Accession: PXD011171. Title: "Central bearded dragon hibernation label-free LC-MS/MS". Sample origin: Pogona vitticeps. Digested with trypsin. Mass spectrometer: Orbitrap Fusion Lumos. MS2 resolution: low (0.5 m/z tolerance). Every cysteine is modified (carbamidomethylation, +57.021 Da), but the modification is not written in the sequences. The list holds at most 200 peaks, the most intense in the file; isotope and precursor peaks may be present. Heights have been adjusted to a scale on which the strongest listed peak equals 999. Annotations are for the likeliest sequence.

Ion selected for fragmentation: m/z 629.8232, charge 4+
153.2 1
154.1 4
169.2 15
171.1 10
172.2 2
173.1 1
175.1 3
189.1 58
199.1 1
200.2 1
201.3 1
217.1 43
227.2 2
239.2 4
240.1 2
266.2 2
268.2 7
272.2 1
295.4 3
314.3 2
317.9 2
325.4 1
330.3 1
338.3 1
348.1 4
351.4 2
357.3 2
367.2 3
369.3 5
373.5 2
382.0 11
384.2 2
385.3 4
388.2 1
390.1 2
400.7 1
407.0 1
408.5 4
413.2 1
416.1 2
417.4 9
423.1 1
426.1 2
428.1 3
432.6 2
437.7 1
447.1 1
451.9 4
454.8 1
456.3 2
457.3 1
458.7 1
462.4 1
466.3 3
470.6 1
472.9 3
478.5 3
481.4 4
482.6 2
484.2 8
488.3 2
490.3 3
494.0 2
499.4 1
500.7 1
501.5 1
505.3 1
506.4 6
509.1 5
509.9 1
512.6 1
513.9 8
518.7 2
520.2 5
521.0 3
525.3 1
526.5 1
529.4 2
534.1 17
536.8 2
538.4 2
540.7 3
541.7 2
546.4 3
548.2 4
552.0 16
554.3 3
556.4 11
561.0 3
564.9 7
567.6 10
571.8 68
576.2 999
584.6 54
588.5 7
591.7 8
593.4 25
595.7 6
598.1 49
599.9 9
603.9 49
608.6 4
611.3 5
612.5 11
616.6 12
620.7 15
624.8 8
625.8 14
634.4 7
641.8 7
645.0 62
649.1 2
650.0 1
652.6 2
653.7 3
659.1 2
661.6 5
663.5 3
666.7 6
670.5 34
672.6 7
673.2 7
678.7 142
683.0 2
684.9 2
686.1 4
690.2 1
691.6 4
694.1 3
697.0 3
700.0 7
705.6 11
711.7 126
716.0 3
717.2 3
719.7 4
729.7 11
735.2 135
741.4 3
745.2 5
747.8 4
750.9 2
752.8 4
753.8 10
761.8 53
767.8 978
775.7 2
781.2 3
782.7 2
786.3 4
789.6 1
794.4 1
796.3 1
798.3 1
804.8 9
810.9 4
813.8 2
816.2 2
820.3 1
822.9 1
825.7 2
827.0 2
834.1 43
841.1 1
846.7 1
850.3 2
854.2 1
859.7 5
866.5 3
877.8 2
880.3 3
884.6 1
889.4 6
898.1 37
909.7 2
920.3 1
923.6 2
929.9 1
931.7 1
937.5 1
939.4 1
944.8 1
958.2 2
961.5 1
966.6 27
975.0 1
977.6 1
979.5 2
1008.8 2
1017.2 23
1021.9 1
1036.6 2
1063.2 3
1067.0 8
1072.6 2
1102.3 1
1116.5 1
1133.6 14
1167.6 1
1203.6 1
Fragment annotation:
584.6 y10^2
670.5 y12^2 +GD
834.1 y15^2 +KAQ
898.1 y16^2 +Q
966.6 y17^2 +H
645.0 y17^3
1017.2 y18^2 +T
678.7 y18^3
711.7 y19^3 +V
735.2 y20^3 +A
767.8 y21^3 +P
217.1 b2 +SE
189.1 a2
Match: SEPAVTHQKAQGDQHVNRTSLGR 90%
Molecular formula: C103H170N38O36; Mass error: -0.1 ppm; Intensity explained: 48%; Protein match: Sorbin and SH3 domain-containing protein 2 isoform X1 (SORBS2, A0ABM5GIG9); Neutral mass: 2515.264 Da